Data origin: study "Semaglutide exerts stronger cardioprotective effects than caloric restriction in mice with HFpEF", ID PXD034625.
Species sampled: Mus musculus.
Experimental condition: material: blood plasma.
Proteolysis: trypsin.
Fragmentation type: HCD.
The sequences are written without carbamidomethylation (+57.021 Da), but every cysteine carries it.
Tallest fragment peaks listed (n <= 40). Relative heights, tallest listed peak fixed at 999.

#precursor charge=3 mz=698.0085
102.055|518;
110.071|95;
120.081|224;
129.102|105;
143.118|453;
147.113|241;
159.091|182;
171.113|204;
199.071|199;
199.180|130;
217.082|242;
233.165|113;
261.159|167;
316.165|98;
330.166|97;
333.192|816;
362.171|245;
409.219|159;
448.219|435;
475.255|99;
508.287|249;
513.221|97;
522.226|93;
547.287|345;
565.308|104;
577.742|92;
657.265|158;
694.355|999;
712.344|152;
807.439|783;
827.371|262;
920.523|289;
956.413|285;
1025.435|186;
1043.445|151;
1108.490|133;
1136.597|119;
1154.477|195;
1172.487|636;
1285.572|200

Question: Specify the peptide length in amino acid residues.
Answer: A total of 18 residues.

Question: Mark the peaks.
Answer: 147.113 y1, 333.192 y2, 448.219 y3, 547.287 y4, 694.355 y5, 807.439 y6, 920.523 y7, 1136.597 y9, 171.113 b2, 409.219 b4, 508.287 b5, 565.308 b6, 712.344 b7, 827.371 b8, 956.413 b9, 1043.445 b10, 522.226 b10(2+), 1172.487 b11, 1285.572 b12, 129.102 y1-H2O, 316.165 y2-NH3, 1025.435 b10-H2O, 513.221 b10-H2O(2+), 1108.490 b11-CH4SO, 1154.477 b11-H2O, 577.742 b11-H2O(2+), 143.118 a2, 199.071 internal ES-H2O, 217.082 internal ES, 233.165 internal IF-CO, 261.159 internal IF, 330.166 internal SEI, 362.171 internal FVD, 475.255 internal IFVD, 102.055 E immonium, 110.071 H immonium, 120.081 F immonium, 159.091 W immonium

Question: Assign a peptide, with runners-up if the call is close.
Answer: AVTHVGM(+15.99)DESEIIFVDWK - 0.99

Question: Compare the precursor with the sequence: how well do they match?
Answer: Since the calculated m/z is 698.0067, the error works out to +2.6 ppm.

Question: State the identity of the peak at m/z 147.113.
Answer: The m/z 147.113 peak is y1, meaning the last residue (K), charge 1+.